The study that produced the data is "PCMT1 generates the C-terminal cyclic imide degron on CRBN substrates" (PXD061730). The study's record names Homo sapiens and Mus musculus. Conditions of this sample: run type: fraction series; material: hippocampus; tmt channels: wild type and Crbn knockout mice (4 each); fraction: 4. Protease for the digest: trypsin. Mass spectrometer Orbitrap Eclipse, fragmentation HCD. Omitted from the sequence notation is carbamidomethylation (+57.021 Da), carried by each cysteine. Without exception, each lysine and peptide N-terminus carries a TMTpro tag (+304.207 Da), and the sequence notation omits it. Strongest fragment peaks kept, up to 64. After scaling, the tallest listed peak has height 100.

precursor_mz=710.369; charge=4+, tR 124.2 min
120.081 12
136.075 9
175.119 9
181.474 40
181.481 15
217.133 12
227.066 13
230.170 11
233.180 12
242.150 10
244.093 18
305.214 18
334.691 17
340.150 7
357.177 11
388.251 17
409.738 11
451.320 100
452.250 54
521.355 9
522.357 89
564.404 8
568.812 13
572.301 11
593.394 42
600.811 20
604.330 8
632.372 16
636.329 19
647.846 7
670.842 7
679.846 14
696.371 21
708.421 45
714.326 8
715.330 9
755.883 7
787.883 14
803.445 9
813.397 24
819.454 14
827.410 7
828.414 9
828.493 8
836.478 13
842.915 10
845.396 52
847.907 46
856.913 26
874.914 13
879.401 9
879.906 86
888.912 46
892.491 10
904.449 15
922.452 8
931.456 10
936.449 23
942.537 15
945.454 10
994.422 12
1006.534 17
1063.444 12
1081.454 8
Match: M(+15.99)PFPVNHGASSEDSLLQDAAK
Confidence in the match: 99%
PTMs: oxidation on M1
Protein match: Ubiquitin carboxyl-terminal hydrolase isozyme L1 (Uchl1, Q9R0P9)
Taxon: Mus musculus
Assignments: 120.081 = immonium F, 242.150 = int(LQ), 244.093 = int(QD), 305.214 = whole tag, 357.177 = int(LQD), 409.738 = y5-H2O(2+), 451.320 = y1, 452.250 = b1, 522.357 = y2, 572.301 = b7(2+), 593.394 = y3, 600.811 = b8(2+), 632.372 = b3-CH4SO, 636.329 = b9(2+), 670.842 = b10-H2O(2+), 679.846 = b10(2+), 696.371 = b3, 708.421 = y4, 787.883 = b12(2+), 819.454 = y5-NH3, 828.493 = b5-CH4SO, 836.478 = y5, 845.396 = b13(2+), 879.906 = b14-H2O(2+), 888.912 = b14(2+), 892.491 = b5, 936.449 = b15-H2O(2+), 942.537 = b6-CH4SO, 945.454 = b15(2+), 1006.534 = b6